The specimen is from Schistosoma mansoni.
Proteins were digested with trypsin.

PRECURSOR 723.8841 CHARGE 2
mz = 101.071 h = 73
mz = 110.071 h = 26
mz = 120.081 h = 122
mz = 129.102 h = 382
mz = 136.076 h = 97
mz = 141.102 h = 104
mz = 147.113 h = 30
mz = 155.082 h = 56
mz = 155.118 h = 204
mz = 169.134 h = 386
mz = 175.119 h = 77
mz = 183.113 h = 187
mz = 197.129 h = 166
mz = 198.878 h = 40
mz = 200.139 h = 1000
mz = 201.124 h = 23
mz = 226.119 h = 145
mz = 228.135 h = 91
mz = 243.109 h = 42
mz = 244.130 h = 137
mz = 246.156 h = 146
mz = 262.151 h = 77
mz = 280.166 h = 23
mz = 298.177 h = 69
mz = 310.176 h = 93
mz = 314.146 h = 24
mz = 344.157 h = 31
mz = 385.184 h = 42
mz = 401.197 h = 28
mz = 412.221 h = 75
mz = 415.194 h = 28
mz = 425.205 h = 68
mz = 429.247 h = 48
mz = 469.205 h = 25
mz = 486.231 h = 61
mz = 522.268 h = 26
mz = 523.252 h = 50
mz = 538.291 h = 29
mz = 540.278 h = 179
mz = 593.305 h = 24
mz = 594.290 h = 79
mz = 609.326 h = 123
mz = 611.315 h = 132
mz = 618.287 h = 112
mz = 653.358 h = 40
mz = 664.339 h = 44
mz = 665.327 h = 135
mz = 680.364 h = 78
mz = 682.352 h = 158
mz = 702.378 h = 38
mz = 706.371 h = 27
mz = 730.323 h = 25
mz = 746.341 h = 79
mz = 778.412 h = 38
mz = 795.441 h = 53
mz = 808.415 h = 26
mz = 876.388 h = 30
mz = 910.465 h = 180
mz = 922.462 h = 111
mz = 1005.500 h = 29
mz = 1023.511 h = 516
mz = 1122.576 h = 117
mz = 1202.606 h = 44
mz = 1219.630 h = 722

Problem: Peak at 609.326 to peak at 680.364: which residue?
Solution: With a residue mass of 71.037, alanine (A) matches the gap of 71.038.

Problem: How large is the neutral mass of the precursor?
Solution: The m/z less the proton mass (1.00728), all multiplied by 2, is 1445.754 Da.

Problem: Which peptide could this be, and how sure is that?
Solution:
  NIPVTNQAAIDKY - confident, 99%

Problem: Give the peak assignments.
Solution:
mz,ion
310.176,y2
425.205,y3
538.291,y4
609.326,y5
680.364,y6
808.415,y7
922.462,y8
1023.511,y9
1122.576,y10
1219.630,y11
228.135,b2
1005.500,y9-H2O
1202.606,y11-NH3
200.139,a2
169.134,internal PV-CO
183.113,internal VT-H2O
197.129,internal PV
201.124,internal VT
243.109,internal NQ
244.130,internal DK
280.166,internal PVT-H2O
298.177,internal PVT
314.146,internal NQA
344.157,internal TNQ
385.184,internal NQAA
412.221,internal PVTN
415.194,internal TNQA
540.278,internal PVTNQ
611.315,internal PVTNQA
101.071,imm(Q)
136.076,imm(Y)

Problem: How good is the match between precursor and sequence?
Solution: The calculated m/z equals 723.8830; accordingly, the error equals +1.5 ppm.

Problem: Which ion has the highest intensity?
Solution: Identity of m/z 200.139: a2 - the first 2 residues (NI), charge 1+, minus CO.